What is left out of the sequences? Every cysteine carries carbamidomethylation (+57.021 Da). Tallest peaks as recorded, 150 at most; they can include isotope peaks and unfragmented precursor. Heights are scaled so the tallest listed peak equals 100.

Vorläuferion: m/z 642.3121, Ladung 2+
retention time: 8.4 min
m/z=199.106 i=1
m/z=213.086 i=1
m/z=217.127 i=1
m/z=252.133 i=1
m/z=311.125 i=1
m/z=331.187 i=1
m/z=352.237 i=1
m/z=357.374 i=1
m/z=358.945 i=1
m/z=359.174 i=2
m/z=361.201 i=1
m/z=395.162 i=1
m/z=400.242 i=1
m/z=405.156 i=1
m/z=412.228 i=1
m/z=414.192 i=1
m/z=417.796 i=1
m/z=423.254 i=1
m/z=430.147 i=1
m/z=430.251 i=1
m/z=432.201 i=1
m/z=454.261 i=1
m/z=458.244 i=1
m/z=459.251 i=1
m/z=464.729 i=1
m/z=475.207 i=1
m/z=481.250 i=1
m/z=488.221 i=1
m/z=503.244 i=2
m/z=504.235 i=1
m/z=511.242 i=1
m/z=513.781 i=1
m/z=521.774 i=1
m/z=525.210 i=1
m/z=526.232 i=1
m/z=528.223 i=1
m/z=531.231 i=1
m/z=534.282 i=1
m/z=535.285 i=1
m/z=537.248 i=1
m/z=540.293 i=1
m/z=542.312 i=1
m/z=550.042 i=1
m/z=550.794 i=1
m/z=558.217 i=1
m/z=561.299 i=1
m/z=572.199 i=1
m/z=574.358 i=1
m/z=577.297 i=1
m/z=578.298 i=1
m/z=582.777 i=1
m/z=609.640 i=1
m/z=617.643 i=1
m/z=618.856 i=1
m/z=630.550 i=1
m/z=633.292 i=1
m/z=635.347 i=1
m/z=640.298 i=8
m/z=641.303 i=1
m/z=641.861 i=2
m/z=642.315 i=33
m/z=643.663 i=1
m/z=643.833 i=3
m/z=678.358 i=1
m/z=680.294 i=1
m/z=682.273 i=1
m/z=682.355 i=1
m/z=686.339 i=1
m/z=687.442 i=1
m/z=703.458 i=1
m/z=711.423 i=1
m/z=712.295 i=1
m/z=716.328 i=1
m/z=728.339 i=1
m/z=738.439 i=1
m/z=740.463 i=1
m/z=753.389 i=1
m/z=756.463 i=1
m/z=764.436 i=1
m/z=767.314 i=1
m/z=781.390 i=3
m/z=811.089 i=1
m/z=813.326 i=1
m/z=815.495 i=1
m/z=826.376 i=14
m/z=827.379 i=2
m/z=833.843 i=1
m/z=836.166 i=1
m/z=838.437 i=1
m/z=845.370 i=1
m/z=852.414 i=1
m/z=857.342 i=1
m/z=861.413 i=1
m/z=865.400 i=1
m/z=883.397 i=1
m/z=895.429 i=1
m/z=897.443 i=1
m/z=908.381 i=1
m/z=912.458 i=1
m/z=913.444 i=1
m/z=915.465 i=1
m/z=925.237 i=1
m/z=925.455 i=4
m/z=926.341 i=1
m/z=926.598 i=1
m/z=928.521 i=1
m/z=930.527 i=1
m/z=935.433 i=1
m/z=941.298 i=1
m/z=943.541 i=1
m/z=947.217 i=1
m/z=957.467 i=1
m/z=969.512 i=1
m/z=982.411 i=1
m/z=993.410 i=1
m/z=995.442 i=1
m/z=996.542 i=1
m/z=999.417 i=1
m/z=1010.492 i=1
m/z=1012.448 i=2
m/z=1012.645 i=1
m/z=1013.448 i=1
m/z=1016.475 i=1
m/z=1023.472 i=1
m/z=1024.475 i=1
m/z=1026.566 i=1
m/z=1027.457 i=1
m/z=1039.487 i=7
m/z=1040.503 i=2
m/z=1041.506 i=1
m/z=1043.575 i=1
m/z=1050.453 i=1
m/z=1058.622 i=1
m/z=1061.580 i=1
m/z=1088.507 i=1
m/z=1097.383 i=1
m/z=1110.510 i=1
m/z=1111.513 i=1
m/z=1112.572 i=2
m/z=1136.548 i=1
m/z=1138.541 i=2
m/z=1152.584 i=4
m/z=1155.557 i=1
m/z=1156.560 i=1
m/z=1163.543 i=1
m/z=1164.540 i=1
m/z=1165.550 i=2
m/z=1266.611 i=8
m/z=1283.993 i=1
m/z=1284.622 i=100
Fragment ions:
432.201  y3 +CPR
503.244  y4 +A
640.298  y5 +H
826.376  y6 +W
925.455  y7 +V
1039.487  y8 +N
1152.584  y9 +L
359.174  b3 +MLN
458.244  b4 +V
781.390  b6 +WH
852.414  b7 +A
1012.448  b8 +C
414.192  y3-H2O
430.251  a4
753.389  a6
642.315  p++
459.251  b4 isotope
641.303  y5 isotope
827.379  y6 isotope
1013.448  b8 isotope
Top hit: MLNVWHACPR (99%)
Modified residues: only the fixed ones
Calculated monoisotopic mass: 1282.6063 Da
Precursor error: +2.6 ppm
Intensity explained: 33%
Bond coverage: 8 of 9
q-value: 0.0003
Protein's organism: Escherichia coli
Residues whose order the peaks leave open: P9-R10

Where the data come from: Species of origin: Escherichia coli. The study examines whether an unusual prolyl-tRNA synthetase isoform (ProRSx) and its tRNA (tRNAProA), found mainly in plant-pathogenic Streptomyces, let cells read GCU alanine codons as proline. A GFP-mCherry reporter protein was purified from Escherichia coli and analysed by mass spectrometry to detect Ala→Pro substitutions. Recorded for this sample: material: affinity-purified GFP-mCherry reporter protein; extract: trypsin and chymotrypsin digest. Enzymatic digestion was performed using trypsin. Which instrument? timsTOF Pro.